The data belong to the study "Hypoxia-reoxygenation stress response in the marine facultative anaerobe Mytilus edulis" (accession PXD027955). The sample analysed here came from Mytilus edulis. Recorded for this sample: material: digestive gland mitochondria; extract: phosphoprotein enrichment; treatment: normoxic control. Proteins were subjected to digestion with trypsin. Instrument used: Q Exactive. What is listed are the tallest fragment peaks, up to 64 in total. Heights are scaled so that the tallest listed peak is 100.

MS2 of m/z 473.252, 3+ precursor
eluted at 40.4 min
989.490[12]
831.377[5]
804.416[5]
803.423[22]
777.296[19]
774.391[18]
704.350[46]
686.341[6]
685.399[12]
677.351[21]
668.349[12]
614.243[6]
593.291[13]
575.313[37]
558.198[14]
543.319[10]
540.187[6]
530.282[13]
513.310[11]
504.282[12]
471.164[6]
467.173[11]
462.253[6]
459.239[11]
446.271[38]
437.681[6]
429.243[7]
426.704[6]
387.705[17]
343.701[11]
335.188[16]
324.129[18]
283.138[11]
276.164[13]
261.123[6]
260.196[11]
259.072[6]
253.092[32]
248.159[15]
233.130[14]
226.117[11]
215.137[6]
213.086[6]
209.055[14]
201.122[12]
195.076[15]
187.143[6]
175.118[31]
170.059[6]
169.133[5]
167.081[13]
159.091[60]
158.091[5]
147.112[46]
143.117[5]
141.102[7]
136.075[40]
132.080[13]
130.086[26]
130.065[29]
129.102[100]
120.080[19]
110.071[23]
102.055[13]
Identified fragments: 175.118 (y(1)+ +R), 276.164 (y(2)+ +T), 446.271 (y(4)+ +GI), 575.313 (y(5)+ +E), 704.350 (y(6)+ +E), 803.423 (y(7)+ +V), 989.490 (y(8)+ +W), 429.243 (b(4)+), 158.091 (y(1)-NH3+), 686.341 (y(6)-H2O+), 283.138 (b(3)-H2O+), 102.055 (Imm-E), 159.091 (Imm-W)
Proposed sequence: KGDKWVEEGITR, probability 99%
PTMs: none | Calculated mass: 1416.7361 Da | Explained intensity: 28% | Cleavages seen: 7 of 11 | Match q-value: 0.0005 | Protein match: Uncharacterized protein (MEDL_68488, A0A8S3VIT4) | Protein's organism: Mytilus edulis